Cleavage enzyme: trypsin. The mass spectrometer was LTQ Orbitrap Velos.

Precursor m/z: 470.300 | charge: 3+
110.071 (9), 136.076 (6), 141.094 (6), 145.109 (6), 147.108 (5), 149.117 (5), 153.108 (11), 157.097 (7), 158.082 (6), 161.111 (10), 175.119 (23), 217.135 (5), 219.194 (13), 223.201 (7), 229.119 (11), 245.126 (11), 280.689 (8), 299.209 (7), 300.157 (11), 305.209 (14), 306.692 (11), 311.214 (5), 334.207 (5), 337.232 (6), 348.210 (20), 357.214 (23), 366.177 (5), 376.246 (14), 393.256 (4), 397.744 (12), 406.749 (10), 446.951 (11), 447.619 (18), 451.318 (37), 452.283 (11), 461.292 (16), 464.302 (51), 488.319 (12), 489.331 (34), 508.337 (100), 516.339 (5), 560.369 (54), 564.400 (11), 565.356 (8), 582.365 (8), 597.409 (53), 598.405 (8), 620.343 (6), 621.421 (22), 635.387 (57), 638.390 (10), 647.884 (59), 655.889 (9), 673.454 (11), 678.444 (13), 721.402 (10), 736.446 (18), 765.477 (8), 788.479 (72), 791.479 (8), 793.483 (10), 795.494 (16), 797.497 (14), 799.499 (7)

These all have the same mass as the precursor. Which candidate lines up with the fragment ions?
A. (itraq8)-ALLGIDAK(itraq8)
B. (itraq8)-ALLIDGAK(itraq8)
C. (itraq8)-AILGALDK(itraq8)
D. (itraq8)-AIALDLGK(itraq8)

Final answer: D, (itraq8)-AIALDLGK(itraq8). In terms of matched b and y ions, the counts are 3 for A, 3 for B, 3 for C and 10 for D.

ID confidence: probable, 90%
Identified fragments: y1 at 451.318, y2 at 508.337, y3 at 621.421, y3²⁺ at 311.214, y4 at 736.446, b1 at 376.246, b2 at 489.331, b3 at 560.369, b4 at 673.454, b5 at 788.479, prec-H2O³⁺ at 464.302, cleaved tag at 305.209